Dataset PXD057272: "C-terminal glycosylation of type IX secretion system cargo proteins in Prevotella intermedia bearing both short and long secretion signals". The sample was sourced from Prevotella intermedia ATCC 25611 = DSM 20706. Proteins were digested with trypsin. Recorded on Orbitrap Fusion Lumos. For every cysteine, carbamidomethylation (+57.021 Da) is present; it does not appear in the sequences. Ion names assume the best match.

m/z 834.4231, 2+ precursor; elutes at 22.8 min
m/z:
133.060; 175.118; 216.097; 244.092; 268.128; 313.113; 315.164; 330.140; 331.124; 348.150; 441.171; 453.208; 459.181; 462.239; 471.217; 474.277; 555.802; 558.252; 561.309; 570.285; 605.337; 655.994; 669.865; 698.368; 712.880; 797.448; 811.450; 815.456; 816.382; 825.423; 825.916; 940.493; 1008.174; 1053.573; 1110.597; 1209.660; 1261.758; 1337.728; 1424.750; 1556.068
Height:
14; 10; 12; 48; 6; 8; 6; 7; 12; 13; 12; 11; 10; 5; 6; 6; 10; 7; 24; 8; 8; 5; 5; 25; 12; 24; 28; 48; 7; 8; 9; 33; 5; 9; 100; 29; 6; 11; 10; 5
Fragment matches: 175.118 (y(1) +R); 474.277 (y(4) +GKN); 561.309 (y(5) +S); 698.368 (y(6) +H); 811.450 (y(7) +I); 940.493 (y(8) +E); 1053.573 (y(9) +I); 1110.597 (y(10) +G); 555.802 (y(10)²⁺); 1209.660 (y(11) +V); 605.337 (y(11)²⁺); 1337.728 (y(12) +Q); 1424.750 (y(13) +S); 712.880 (y(13)²⁺); 244.092 (b(2) +DQ); 331.124 (b(3) +S); 459.181 (b(4) +Q); 558.252 (b(5) +V); 462.239 (y(8)-NH3²⁺); 313.113 (b(3)-H2O); 441.171 (b(4)-H2O); 216.097 (a(2)); 825.423 (prec-H2O²⁺); 825.916 (prec-NH3²⁺); 315.164 (int SQV)
First choice: DQSQVGIEIHSGKNR (confident)
Modifications: none
Mass error: -4.2 ppm
Bond coverage: 11 of 14
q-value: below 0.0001
Measured neutral mass: 1666.832 Da